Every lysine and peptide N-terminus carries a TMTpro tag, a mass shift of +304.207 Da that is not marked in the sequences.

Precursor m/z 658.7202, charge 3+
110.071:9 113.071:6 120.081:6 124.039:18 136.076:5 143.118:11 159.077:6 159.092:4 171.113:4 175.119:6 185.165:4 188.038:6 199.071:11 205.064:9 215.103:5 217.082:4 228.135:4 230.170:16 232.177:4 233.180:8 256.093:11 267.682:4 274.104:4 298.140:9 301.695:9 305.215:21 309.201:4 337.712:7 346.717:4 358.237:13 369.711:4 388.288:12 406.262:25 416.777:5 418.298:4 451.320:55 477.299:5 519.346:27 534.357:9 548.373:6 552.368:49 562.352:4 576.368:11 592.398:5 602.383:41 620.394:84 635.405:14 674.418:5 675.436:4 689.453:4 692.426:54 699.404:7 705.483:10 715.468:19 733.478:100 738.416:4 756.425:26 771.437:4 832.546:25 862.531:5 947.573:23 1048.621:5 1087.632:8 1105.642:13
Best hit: TLTIVDTGIGM[Oxidation]TK (tentative, 50%); alternatively TLTLVDTGIGM[Oxidation]TK (tentative, 50%)
Leucine and isoleucine cannot be told apart here.
Peaks accounted for for the leading candidate: 733.478 b4, 620.394 b3, 451.320 y1, 692.426 y4-CH4SO, 552.368 y2, 602.383 b3-H2O, 519.346 b2, 756.425 y4, 832.546 b5, 406.262 b1, 947.573 b6, 305.215 intact tag, 715.468 b4-H2O, 635.405 y3-CH4SO, 1105.642 b8, 199.071 DT-H2O internal, 143.118 GI-CO internal, 256.093 DTG-H2O internal, 705.483 a4, 205.064 GM[Oxidation] internal, 534.357 y2-H2O, 1087.632 b8-H2O, 699.404 y3, 159.077 TG internal, 215.103 VD internal, 862.531 y6-CH4SO, 1048.621 b7, 592.398 a3, 171.113 GI internal, 369.711 y4-H2O^2+, 228.135 GIG internal, 738.416 y4-H2O, 267.682 y2-H2O^2+, 274.104 DTG internal, 217.082 DT internal

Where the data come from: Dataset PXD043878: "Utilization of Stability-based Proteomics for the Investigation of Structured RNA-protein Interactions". Organism: Homo sapiens. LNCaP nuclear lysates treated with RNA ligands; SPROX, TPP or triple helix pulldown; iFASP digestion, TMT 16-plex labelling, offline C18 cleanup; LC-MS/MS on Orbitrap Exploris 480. Recorded for this sample: strain: LNCaP; material: nuclear lysate. The digesting enzyme was trypsin. Fragmentation by HCD; spectra measured on Orbitrap Exploris 480.